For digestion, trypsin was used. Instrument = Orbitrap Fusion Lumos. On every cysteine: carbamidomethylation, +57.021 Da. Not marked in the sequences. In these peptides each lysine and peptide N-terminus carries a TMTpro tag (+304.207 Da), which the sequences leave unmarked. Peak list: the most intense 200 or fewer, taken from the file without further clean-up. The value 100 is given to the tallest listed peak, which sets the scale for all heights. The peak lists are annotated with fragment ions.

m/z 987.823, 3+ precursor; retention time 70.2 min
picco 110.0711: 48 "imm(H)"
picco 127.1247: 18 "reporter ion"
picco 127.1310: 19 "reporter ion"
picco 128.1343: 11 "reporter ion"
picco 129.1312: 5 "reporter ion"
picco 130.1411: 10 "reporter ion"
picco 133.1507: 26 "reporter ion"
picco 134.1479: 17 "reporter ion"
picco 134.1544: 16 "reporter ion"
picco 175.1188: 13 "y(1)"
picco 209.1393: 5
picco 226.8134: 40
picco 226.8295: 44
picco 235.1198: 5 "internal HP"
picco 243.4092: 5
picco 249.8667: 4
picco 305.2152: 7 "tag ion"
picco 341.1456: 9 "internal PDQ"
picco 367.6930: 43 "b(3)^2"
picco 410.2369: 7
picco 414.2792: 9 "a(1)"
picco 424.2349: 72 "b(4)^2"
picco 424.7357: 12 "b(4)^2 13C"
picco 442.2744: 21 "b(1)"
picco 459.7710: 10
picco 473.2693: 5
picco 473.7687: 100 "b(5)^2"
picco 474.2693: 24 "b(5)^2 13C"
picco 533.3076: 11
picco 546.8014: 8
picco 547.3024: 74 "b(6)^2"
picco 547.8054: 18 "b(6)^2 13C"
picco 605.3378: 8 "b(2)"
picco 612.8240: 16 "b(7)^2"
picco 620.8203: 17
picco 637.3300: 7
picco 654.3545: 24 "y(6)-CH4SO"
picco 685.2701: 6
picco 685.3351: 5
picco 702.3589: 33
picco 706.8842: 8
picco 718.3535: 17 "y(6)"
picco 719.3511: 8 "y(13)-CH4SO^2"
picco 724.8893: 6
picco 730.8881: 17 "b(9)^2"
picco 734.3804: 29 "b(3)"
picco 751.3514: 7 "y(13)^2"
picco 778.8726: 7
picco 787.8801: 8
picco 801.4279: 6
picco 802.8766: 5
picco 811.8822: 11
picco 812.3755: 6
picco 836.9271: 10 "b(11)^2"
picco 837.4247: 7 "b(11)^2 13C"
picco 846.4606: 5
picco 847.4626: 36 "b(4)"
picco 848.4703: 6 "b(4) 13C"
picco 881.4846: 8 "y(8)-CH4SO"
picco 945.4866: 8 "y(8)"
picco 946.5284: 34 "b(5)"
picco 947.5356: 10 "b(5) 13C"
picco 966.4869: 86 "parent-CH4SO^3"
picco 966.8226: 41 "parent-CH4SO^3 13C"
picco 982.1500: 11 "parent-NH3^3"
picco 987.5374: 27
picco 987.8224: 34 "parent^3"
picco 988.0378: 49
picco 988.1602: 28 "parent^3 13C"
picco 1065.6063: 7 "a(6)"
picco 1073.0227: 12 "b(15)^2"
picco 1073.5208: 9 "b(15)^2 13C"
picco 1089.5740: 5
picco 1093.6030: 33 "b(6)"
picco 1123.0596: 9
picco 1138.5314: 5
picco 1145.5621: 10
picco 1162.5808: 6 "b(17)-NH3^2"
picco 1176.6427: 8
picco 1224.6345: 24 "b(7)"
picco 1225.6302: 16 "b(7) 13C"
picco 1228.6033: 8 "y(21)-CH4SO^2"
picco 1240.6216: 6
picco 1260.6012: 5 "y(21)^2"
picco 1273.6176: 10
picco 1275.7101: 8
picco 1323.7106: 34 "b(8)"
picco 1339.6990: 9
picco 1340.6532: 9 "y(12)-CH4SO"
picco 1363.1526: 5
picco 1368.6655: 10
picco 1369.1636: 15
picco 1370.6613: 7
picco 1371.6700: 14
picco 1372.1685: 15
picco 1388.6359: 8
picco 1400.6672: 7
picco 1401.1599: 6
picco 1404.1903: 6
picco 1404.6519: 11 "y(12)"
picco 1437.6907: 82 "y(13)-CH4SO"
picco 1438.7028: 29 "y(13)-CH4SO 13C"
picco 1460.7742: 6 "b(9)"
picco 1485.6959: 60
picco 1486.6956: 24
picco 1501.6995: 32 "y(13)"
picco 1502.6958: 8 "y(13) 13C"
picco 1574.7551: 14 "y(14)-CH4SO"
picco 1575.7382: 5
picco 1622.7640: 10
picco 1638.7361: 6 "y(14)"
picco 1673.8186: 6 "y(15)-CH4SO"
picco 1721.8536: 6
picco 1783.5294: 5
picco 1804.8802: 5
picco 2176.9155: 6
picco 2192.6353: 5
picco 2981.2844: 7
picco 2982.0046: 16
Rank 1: HYEIVFMVHPDQSEQVPGM(+15.99)IER 0.95
Modified residues: oxidation on M19; Theoretical neutral mass: 2960.4485 Da; Intensity explained: 68%; Bond coverage: 15 of 21; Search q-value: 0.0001; Neutral mass: 2960.447 Da; Residues whose order the peaks leave open: Q12-E14, P17-E21